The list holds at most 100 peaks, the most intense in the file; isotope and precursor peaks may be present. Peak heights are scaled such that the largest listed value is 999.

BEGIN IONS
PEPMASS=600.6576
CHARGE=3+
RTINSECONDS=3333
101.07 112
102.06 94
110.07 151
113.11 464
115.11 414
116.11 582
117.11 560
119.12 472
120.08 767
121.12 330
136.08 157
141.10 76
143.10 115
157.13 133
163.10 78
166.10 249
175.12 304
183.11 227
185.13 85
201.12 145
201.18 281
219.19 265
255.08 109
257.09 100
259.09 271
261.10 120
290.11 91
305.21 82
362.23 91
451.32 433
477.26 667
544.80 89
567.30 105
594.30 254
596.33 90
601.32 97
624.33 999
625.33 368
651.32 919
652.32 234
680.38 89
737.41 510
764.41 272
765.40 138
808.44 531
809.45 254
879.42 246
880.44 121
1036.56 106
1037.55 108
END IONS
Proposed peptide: [+304.2054]-GDFLALDLGGTNFR
ID confidence: confident
Mods: an iTRAQ 8-plex tag on the N-terminus; Elemental formula: C74[13C]7H126N21[15N]O24; Mass error: -0.6 ppm; Matched intensity: 68%; From protein: Phosphotransferase (GK, D3WGD5); Location: 82-95; Organism: Ctenopharyngodon idella; Residues the ladder does not order: G10-F13
Fragment ions: 624.33 b3, 651.32 y6, 477.26 b2, 116.11 reporter ion, 117.11 reporter ion, 808.44 b5, 737.41 b4, 119.12 reporter ion, 113.11 reporter ion, 115.11 reporter ion, 625.33 b3 13C, 121.12 reporter ion, 175.12 y1, 764.41 y7, 594.30 y5, 809.45 b5 13C, 879.42 y8, 652.32 y6 13C, 765.40 y7 13C, 157.13 internal LA-28, 1037.55 b7 13C, 1036.56 b7, 362.23 b1, 596.33 a3, 185.13 internal LA, 305.21 whole tag

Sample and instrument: The protease used was trypsin. The spectra were recorded on Q Exactive.